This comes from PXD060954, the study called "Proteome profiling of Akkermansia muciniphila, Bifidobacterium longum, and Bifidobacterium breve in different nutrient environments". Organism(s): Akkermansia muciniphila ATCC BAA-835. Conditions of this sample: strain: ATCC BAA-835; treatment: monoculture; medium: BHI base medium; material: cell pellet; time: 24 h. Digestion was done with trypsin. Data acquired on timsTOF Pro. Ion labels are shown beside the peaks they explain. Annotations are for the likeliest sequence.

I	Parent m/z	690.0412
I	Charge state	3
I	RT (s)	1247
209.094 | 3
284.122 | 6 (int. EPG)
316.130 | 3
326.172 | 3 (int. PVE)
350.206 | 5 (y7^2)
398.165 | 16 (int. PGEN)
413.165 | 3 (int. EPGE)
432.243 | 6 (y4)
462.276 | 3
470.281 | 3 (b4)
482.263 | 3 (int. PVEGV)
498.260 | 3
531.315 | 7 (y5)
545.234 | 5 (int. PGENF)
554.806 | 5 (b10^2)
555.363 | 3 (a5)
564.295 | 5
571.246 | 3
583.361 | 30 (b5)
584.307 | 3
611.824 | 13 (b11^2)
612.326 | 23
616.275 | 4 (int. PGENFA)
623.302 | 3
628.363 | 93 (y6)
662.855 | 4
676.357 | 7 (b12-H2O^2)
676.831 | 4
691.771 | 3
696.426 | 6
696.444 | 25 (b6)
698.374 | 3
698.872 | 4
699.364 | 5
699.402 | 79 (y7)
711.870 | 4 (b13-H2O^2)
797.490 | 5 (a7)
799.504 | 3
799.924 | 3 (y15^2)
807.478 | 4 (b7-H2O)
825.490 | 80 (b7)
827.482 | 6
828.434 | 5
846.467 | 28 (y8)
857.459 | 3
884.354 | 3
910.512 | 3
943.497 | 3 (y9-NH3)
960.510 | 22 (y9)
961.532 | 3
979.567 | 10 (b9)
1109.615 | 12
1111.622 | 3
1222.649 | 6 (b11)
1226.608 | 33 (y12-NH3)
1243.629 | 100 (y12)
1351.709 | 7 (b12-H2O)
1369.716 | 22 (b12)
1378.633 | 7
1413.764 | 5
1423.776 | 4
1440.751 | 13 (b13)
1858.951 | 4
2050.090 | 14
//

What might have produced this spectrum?
KPMLLLEPGENFAPVEGVK 0.99

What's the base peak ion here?
The ion at m/z 1243.629 is y12, corresponding to the last 12 residues (PGENFAPVEGVK), charge 1+.

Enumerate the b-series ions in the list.
b4, b5, b6, b7, b9, b10, b11, b12 and b13.

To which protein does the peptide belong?
Threonylcarbamoyl-AMP synthase (Amuc_0269, B2UMG3), residues 250 to 268.

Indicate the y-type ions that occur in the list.
y4, y5, y6, y7, y8, y9, y12 and y15.